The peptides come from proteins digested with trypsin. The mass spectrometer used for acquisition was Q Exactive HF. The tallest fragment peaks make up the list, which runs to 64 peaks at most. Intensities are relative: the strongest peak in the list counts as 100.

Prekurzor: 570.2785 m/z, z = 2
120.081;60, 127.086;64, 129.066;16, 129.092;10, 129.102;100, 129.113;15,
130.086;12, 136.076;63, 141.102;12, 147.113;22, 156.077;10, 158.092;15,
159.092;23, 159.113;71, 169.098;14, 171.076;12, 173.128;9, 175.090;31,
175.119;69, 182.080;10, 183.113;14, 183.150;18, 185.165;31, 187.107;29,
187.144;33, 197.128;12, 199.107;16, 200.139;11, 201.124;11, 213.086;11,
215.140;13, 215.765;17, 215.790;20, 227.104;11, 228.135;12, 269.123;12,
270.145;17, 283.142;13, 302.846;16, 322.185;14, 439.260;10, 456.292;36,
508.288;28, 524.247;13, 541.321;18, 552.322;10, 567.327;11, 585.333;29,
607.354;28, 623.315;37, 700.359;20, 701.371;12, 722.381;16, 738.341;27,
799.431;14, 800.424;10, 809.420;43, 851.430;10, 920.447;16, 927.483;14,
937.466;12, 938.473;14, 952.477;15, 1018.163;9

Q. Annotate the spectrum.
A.
* 175.119 = y1
* 120.081 = immonium F
* 809.420 = y7
* 175.090 = a2
* 508.288 = y4
* 607.354 = y5
* 722.381 = y6
* 920.447 = y8-NH3
* 129.113 = immonium R
* 158.092 = y1-NH3
* 322.185 = y2
* 938.473 = y8 13C
* 937.466 = y8

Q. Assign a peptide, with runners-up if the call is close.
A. AMQSDVSVFR (confidence 99%)

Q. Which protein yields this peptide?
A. Succinate dehydrogenase [ubiquinone] flavoprotein subunit, mitochondrial (An02g12770, A0A254TU10, Aspergillus niger), residues 517 to 526 (other genes whose proteins hold it: 3).